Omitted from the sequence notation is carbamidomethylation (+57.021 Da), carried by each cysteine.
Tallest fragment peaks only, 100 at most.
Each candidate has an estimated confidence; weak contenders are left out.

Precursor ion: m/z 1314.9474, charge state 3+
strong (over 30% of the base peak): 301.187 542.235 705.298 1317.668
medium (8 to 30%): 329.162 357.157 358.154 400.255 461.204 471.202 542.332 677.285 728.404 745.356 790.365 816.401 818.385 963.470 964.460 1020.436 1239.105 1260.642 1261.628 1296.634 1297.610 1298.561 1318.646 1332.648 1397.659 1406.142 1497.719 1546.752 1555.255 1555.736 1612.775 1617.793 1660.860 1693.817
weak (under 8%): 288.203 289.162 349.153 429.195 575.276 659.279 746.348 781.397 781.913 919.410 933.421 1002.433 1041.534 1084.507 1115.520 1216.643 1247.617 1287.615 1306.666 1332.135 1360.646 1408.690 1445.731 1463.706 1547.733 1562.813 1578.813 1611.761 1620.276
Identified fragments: {"y3 +PGK": 301.187, "y4 +V": 400.255, "y6 +AA": 542.332, "y7 +W": 728.404, "y15^2": 781.397, "y16 +V": 1660.860, "y24^2": 1239.105, "y25^2 +D": 1296.634, "y26^2 +A": 1332.135, "b3 +[+42.0106]-AGW": 357.157, "b4 +N": 471.202, "b5 +A": 542.235, "b6 +Y": 705.298, "b7 +I": 818.385, "b8 +D": 933.421, "b9 +S": 1020.436, "y25-H2O^2": 1287.615, "b9-H2O": 1002.433, "b10-H2O": 1115.520, "a3": 329.162, "internal-NAY": 349.153, "y26^2 isotope": 1332.648}
Top hit: [+42.0106]-AGWNAYIDSLM[+15.9949]ADGTCQDAAIVGYKDSPSVWAAVPGK (0.90)
Elemental formula: C174H260N44O57S2
Bonds covered: 16 of 36
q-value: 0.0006
Source protein: Profilin (Pfn1, A0A3L7GNI5)
Location: 2-38
Organism: Cricetulus griseus
Measured neutral mass: 3941.820 Da

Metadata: The sample is from Cricetulus griseus. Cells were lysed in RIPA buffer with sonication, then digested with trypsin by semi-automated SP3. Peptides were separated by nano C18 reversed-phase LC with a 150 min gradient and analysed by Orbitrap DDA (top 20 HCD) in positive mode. Sample details: strain: CHO-K1 (monoclonal antibody producing); material: cells; medium: SFM-II; treatment: 37 °C (no shift). Proteolysis was carried out with trypsin. Instrument: Orbitrap Eclipse (fragmentation by HCD).